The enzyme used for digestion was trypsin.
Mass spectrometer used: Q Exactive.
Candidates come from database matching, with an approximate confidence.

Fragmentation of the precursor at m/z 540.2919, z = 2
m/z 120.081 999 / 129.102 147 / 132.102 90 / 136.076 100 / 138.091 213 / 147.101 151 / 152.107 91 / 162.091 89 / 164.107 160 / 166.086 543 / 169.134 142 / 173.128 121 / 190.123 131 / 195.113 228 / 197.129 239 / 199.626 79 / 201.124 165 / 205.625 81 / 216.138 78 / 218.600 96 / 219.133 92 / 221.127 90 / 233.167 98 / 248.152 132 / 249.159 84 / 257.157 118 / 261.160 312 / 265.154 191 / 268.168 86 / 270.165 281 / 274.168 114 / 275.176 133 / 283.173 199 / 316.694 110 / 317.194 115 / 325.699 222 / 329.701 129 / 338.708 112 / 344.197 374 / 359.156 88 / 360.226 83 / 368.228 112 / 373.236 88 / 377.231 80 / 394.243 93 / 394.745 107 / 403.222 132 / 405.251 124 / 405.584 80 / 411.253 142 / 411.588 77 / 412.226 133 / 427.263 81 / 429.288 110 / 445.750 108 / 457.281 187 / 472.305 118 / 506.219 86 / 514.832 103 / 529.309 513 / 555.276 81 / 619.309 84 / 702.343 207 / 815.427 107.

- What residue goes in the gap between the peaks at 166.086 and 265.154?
  They sit 99.068 apart, and that matches valine (V) (residue mass 99.068).

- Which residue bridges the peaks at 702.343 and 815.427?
  The observed gap, 113.084, agrees with the residue mass of leucine or isoleucine (L/I), 113.084.

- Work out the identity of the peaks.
  166.086  y1
265.154  y2
359.156  b3
555.276  b5
702.343  b6
815.427  b7
360.226  y3-H2O
344.197  PVF internal
457.281  PVFL internal
120.081  immonium F

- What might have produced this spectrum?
  - DDKPVFLVF: 98%

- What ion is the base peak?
  The peak at m/z 120.081 is immonium F: the immonium ion of phenylalanine.

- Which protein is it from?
  Fructose-bisphosphate aldolase (AA0117_g1477, A0A4Q4NSZ7, Alternaria alternata), residues 258 to 266 (not unique: other genes encoding it, 1).

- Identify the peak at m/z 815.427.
  m/z 815.427 = b7; the first 7 residues (DDKPVFL), charge 1+.